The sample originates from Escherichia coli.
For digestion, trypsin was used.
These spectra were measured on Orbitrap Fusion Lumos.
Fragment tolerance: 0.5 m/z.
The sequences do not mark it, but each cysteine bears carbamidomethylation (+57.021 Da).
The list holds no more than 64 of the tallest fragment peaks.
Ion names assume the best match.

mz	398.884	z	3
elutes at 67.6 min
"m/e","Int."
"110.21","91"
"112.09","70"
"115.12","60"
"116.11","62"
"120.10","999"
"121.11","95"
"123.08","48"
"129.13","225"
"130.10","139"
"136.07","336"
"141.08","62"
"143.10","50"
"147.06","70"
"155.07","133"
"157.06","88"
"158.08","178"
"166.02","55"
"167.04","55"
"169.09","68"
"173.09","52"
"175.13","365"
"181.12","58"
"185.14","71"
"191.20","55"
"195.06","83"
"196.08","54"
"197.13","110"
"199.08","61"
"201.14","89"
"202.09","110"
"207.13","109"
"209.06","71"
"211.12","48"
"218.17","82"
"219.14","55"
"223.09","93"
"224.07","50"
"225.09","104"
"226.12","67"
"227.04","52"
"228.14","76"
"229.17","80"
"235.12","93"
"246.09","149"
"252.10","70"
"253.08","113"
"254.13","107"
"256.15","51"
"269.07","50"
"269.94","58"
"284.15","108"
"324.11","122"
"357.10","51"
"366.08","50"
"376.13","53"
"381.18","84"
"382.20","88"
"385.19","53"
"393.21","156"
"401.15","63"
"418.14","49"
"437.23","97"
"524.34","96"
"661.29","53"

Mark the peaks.
175.13 (y1); 246.09 (y2); 197.13 (y3^2+); 524.34 (y9^2+); 418.14 (b3); 157.06 (y1-H2O); 158.08 (y1-NH3); 229.17 (y2-NH3); 120.10 (immonium F)

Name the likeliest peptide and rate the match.
#1 FNRPSSLFAR: 0.99